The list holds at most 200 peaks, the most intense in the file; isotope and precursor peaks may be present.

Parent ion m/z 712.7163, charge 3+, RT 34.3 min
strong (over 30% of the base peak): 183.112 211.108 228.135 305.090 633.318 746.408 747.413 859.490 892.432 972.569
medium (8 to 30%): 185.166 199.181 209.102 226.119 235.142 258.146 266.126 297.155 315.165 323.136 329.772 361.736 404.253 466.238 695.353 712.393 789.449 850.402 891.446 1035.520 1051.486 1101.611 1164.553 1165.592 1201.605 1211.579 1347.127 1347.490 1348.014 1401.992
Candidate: LNSLGAHQDVELLLNDKEK, probability 0.90
Monoisotopic mass: 2135.1222 Da | Share of listed intensity explained: 59% | Source protein: L-lactate dehydrogenase (SMACR_01412, A0A8S8ZVU1) | Location: 285-303 | Neutral mass: 2135.127 Da | Residues whose order the peaks leave open: L1-N2, L4-V10, N15-D16, K17-K19
Explained peaks: 209.102: internal AH, 211.108: b2-NH3, 228.135: b2, 258.146: y2-H2O, 266.126: internal HQ, 297.155: b3-H2O, 315.165: b3, 404.253: y3, 633.318: y5, 746.408: y6, 747.413: y6 iso1, 859.490: y7, 972.569: y8, 1035.520: b10, 1101.611: y9, 1164.553: b11

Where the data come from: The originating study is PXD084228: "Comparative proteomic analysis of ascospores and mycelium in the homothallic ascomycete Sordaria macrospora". Biological source: Sordaria macrospora. The sample: genotype: wild type; medium: SWG medium. Digest: trypsin. Tandem mass spectra were obtained on Q Exactive HF by means of HCD fragmentation.